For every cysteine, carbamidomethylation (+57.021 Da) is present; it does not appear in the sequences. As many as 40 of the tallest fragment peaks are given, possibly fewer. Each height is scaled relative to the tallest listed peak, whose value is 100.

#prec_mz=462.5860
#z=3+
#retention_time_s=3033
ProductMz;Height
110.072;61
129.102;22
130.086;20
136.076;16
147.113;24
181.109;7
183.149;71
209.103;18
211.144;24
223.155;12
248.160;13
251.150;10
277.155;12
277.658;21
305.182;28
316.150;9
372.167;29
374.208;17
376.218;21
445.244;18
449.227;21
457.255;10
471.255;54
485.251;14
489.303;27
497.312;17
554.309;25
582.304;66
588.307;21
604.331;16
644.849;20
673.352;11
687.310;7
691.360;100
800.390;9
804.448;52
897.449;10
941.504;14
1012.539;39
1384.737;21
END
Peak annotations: 691.360 is y7, 183.149 is a2, 582.304 is b5, 110.072 is immonium H, 471.255 is y9²⁺, 804.448 is y8, 1012.539 is y10, 372.167 is int. YAH, 305.182 is y3, 489.303 is y5, 554.309 is a5, 147.113 is y1, 211.144 is b2, 129.102 is y1-H2O, 588.307 is y11²⁺, 449.227 is b8²⁺, 376.218 is y4, 130.086 is y1-NH3, 644.849 is y12²⁺, 209.103 is int. AH, 445.244 is b4, 374.208 is b3, 136.076 is immonium Y, 604.331 is y6, 485.251 is int. LYAH, 941.504 is y9, 248.160 is y2, 277.155 is int. LY, 223.155 is int. HI-CO, 673.352 is y7-H2O, 251.150 is int. HI, 897.449 is b8, 316.150 is int. ISD, 181.109 is int. AH-CO
Shortlist: {"PLYAHISDLAGTK": "confident, 99%"}
Theoretical neutral mass: 1384.7351 Da
Source protein: Enolase (SMACR_00379, A0A8S8ZQ61)
Protein positions: 129-141
Taxon: Sordaria macrospora
Specificity: one end was not made by the enzyme
Order taken from the database: none

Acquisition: Derived from Sordaria macrospora. Sample conditions: strain: R19027 (wild type); genotype: wild type; genome: PRJNA391581; material: mycelium; time: 7 days; medium: BMM liquid medium; method: trypsin digestion, pH 8. The proteins underwent trypsin digestion.